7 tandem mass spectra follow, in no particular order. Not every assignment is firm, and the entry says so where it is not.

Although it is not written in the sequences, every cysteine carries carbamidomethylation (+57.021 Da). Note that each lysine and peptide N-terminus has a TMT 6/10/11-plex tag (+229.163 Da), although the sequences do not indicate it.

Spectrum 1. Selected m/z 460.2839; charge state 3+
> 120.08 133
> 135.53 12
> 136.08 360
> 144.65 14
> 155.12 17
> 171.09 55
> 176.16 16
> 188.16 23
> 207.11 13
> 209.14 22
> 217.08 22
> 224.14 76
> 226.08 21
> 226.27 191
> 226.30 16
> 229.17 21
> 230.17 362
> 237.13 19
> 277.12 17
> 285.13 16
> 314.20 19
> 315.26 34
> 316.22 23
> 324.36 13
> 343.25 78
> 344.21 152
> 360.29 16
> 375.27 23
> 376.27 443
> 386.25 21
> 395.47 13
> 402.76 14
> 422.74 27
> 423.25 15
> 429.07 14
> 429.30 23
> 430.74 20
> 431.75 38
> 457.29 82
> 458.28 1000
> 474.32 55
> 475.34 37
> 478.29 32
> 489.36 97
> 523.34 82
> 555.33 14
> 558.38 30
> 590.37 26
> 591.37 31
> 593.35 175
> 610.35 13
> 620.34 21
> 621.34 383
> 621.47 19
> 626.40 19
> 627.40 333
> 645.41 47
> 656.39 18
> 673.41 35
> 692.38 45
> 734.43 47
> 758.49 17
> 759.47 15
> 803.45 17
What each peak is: y1+ +K 376.27 | y2+ +L 489.36 | y3+ +S(-h2o) 558.38 | y4+ +S 645.41 | y5+ +L 758.49 | b1+ +L 343.25 | b2+ +D 458.28 | b3+ +Y 621.34 | b4+ +L 734.43 | y4-H2O+ 627.40 | y4-H2O++ 314.20 | b5-H2O+ 803.45 | a1+ 315.26 | a3+ 593.35 | Y immonium 136.08 | tag ion 230.17
Top candidate: LDYLSS(-h2o)LK [leaning, 65%]; else LDYLS(-h2o)SLK [doubtful, 25%]
The peaks do not settle the modification site.

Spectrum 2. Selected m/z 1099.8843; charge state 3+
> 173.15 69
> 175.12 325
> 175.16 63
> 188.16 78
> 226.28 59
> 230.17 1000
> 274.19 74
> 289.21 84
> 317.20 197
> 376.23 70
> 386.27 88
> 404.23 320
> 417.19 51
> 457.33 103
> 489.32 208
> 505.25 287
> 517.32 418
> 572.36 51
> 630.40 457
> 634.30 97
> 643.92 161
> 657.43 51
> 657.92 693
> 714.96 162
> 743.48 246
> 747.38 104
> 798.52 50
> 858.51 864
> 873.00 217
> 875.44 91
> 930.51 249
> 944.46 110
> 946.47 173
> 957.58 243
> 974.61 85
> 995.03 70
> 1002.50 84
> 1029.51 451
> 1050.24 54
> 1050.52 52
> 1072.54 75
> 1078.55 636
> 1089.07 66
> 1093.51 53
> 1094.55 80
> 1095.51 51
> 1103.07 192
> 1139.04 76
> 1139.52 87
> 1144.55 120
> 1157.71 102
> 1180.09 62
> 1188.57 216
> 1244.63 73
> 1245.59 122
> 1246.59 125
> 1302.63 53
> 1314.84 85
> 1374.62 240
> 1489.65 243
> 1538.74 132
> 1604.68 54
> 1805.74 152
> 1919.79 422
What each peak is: y1+ +R 175.12 | y2+ +V 274.19 | y4+ +AC 505.25 | y5+ +E 634.30 | y6+ +L 747.38 | y7+ +Q 875.44 | y8+ +A 946.47 | y9+ +M(ox) 1093.51 | b1+ +S 317.20 | b2+ +S 404.23 | b3+ +I 517.32 | b4+ +L 630.40 | b5+ +L 743.48 | b6+ +D 858.51 | b7+ +V 957.58 | b8+ +K 1314.84 | b8++ 657.92 | b11++ +PW(diox)D 873.00 | b12++ +D 930.51 | b13++ +E 995.03 | b15++ +TD 1103.07 | y3-NH3+ 417.19 | y9-CH4SO+ 1029.51 | y11-CH4SO+ 1245.59 | y12-CH4SO+ 1374.62 | y13-CH4SO+ 1489.65 | y14-CH4SO+ 1604.68 | y16-CH4SO+ 1919.79 | b15-NH3++ 1094.55 | a1+ 289.21 | a3+ 489.32 | p-CH4SO+++ 1078.55 | int(VK) 457.33 | int(DVK) 572.36 | tag ion 230.17 | y11-CH4SO+ iso1 1246.59
Top candidate: SSILLDVKPW(diox)DDETDM(ox)AQLEACVR [fairly confident, 85%]

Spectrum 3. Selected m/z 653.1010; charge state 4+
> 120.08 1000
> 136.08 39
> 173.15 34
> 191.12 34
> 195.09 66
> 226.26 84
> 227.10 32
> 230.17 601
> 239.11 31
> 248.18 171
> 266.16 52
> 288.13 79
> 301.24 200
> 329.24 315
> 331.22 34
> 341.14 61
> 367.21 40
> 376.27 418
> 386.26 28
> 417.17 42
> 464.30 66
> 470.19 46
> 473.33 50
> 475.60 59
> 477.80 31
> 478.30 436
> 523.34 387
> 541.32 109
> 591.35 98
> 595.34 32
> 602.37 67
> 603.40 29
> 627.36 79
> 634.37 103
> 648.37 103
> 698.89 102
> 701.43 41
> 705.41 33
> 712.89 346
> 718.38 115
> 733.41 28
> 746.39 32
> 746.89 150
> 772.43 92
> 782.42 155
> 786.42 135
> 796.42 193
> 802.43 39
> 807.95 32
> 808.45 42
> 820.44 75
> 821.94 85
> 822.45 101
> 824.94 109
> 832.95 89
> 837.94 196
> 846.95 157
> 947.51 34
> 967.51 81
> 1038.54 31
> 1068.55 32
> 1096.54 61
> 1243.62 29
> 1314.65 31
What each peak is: y1+ +K 376.27 | y2+ +F 523.34 | y5+ +N(-nh3)AE 820.44 | y6+ +F 967.51 | y7+ +A 1038.54 | y9+ +EF 1314.65 | b1+ +V 329.24 | b3+ +PD 541.32 | b5++ +GK 478.30 | b7++ +PE 591.35 | b8++ +N 648.37 | b9++ +E 712.89 | b10++ +F 786.42 | b11++ +A 821.94 | y3-H2O+ 634.37 | y4-H2O+ 705.41 | y5-H2O+ 802.43 | a1+ 301.24 | int(PE) 227.10 | int(PEN) 341.14 | int(PENE) 470.19 | int(PDGK) 627.36 | F immonium 120.08 | tag ion 230.17 | b11++ iso1 822.45
Top candidate: VPDGKPENEFAFN(-nh3)AEFK [leaning, 75%]

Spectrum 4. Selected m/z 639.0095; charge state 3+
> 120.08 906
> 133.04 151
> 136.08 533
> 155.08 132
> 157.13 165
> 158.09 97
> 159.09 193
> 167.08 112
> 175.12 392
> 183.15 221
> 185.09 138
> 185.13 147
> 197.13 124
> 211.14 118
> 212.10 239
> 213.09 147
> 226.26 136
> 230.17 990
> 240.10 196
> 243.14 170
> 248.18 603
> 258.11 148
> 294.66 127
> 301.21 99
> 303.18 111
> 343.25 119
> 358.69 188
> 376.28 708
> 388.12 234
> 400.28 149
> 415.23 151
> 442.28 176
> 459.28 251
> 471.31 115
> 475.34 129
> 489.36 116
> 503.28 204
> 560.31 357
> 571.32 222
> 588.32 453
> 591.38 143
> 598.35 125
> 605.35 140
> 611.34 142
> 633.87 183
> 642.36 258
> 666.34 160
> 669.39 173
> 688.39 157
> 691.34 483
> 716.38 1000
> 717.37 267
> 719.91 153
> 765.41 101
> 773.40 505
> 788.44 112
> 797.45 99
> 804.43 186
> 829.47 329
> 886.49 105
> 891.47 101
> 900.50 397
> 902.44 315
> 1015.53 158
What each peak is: y1+ +R 175.12 | y4+ +LT(-h2o)A 442.28 | y5+ +E 571.32 | y6+ +A 642.36 | y7+ +M 773.40 | y8+ +E 902.44 | y9+ +L 1015.53 | b2+ +TQ 459.28 | b3+ +E 588.32 | b4+ +Q 716.38 | b5+ +L 829.47 | b6+ +A 900.50 | y1-NH3+ 158.09 | a4+ 688.39 | tag ion 230.17
Top candidate: TQEQLALEMAELT(-h2o)AR [fairly confident, 85%]

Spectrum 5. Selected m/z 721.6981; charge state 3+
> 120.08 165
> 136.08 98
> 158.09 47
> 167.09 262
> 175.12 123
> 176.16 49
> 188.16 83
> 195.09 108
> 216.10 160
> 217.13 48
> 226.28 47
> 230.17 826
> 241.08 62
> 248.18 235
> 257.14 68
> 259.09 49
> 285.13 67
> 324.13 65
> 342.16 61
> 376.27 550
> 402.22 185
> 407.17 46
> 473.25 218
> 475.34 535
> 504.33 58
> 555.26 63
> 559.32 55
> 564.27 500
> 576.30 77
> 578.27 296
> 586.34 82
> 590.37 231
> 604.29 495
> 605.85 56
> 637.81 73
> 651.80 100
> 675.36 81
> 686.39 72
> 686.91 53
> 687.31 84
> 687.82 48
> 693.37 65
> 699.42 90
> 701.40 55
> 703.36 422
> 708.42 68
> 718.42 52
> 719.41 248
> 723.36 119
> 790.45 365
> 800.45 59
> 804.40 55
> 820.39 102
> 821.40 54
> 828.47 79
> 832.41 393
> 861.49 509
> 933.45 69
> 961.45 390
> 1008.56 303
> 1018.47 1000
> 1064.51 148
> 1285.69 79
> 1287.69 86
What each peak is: y1+ +K 376.27 | y2+ +V 475.34 | y3+ +D 590.37 | y4+ +E 719.41 | y5+ +A 790.45 | y6+ +A 861.49 | y7+ +F 1008.56 | b2+ +GN(deam) 402.22 | b3+ +A 473.25 | b4+ +M 604.29 | b5+ +V 703.36 | b6+ +E 832.41 | b7+ +E 961.45 | b8+ +G 1018.47 | b9++ +H 578.27 | b10++ +F 651.80 | b11++ +A 687.31 | y4-H2O+ 701.40 | a4+ 576.30 | a6+ 804.40 | a7+ 933.45 | int(GH-CO) 167.09 | int(GH) 195.09 | int(EE-H2O) 241.08 | int(HF-CO) 257.14 | int(EE) 259.09 | int(HF) 285.13 | int(EGH) 324.13 | int(GHF) 342.16 | F immonium 120.08 | tag ion 230.17
Top candidate: GN(deam)AMVEEGHFAAEDVK [confident, 98%]

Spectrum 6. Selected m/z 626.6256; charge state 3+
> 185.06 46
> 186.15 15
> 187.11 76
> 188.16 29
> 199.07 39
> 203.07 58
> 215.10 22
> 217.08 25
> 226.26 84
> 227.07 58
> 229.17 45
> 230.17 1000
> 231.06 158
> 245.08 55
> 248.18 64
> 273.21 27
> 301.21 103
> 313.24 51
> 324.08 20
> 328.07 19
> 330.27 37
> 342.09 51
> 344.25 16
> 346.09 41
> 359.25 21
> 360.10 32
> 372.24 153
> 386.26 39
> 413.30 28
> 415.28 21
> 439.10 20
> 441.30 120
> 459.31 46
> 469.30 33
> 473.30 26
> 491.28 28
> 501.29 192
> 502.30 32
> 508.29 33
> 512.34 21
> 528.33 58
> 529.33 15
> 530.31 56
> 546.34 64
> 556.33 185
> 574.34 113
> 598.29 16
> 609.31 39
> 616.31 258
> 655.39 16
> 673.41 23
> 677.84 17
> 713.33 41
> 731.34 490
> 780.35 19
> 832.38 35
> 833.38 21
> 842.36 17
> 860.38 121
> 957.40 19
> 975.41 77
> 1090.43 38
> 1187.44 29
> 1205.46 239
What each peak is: y2+ +T(-h2o)K 459.31 | y3+ +D 574.34 | y4+ +V 673.41 | b1+ +A 301.21 | b2+ +A 372.24 | b3+ +E 501.29 | b4+ +D 616.31 | b5+ +D 731.34 | b6+ +E 860.38 | b7+ +D 975.41 | b8+ +D 1090.43 | b9+ +D 1205.46 | y1-NH3+ 359.25 | y2-H2O+ 441.30 | y3-H2O+ 556.33 | y4-H2O+ 655.39 | b5-H2O+ 713.33 | b6-H2O+ 842.36 | b7-H2O+ 957.40 | b9-H2O+ 1187.44 | a1+ 273.21 | a2+ 344.25 | a3+ 473.30 | a6+ 832.38 | int(DV-CO) 187.11 | int(DT(-h2o)) 199.07 | int(DD-CO) 203.07 | int(DV) 215.10 | int(ED-CO) 217.08 | int(ED-H2O) 227.07 | int(DD) 231.06 | int(ED) 245.08 | int(EDD-H2O) 342.09 | int(DDD) 346.09 | int(EDD) 360.10 | tag ion 230.17
Top candidate: AAEDDEDDDVDT(-h2o)K [fairly confident, 90%]

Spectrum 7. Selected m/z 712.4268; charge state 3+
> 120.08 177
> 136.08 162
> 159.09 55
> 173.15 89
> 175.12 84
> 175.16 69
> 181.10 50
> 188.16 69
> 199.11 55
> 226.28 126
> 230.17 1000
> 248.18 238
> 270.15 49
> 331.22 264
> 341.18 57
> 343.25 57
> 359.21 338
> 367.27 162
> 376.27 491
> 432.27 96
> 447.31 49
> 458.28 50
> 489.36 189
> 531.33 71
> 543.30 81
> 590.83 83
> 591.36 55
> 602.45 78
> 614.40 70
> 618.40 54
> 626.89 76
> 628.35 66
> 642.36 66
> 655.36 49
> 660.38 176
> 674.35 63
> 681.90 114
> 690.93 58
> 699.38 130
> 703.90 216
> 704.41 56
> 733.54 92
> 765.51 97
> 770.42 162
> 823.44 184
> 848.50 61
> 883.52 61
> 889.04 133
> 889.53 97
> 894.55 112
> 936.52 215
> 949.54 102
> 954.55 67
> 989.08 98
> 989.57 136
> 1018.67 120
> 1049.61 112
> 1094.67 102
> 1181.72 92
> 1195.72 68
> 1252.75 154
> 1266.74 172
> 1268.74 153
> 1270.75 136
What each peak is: y1+ +K 376.27 | y2+ +K 733.54 | y2++ 367.27 | y5+ +GLD 1018.67 | y6+ +Y 1181.72 | y6++ 591.36 | y7+ +A 1252.75 | y7++ 626.89 | y13++ 889.04 | b1+ +E 359.21 | b4+ +PTA 628.35 | b5+ +A 699.38 | b6+ +A 770.42 | b7+ +I 883.52 | b8+ +A 954.55 | b8-H2O+ 936.52 | a1+ 331.22 | int(PTA) 270.15 | int(PTAA) 341.18 | Y immonium 136.08 | tag ion 230.17
Top candidate: EPTAAAIAYGLDKK [confident, 99%]

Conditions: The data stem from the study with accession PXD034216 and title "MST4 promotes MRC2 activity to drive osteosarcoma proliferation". Sample from Homo sapiens. Experimental condition: strain: SaOS-2; material: osteosarcoma cells; tmt mix: MST4 overexpression and empty vector control, three replicates each. The protease used was trypsin. Fragmentation by HCD; spectra measured on Orbitrap Fusion.